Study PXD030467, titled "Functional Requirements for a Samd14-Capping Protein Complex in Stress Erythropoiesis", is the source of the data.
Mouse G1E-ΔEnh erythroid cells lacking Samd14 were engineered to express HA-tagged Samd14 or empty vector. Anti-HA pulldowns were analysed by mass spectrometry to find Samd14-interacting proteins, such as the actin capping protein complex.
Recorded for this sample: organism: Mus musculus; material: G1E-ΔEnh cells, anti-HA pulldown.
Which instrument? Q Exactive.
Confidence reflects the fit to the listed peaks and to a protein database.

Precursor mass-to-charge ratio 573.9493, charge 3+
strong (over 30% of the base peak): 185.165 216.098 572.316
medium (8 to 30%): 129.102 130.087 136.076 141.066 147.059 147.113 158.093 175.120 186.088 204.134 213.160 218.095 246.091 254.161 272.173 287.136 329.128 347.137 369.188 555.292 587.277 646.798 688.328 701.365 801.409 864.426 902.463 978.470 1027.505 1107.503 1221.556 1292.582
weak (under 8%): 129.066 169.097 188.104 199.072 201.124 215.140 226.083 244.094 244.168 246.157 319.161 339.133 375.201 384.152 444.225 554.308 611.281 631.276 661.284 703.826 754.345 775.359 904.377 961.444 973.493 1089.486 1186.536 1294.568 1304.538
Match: VITNANENYEPRN(deam)GK
Estimated probability: 99%
Molecular formula: C72H114N22O27
Mass error: +2.1 ppm
Intensity explained: 63%
Observed mass: 1718.826 Da
Marked peaks: y1-H2O+ = 129.102, y1-NH3+ = 130.087, immonium Y = 136.076, y1+ = 147.113, int NA-CO = 158.093, a2+ = 185.165, int NA = 186.088, int TN-CO = 188.104, y2+ = 204.134, b2+ = 213.160, int IT = 215.140, int TN = 216.098, int NE-H2O = 226.083, int NE = 244.094, int PR = 254.161, int TNA = 287.136, y3+ = 319.161, int PRN(deam) = 369.188, y5-NH3+ = 555.292, y5+ = 572.316, y10++ = 611.281, y11++ = 646.798, y6+ = 701.365, y12++ = 703.826, y13++ = 754.345, y7+ = 864.426, y8-NH3+ = 961.444, y8+ = 978.470, y9-H2O+ = 1089.486, y9+ = 1107.503, y10+ = 1221.556, y11+ = 1292.582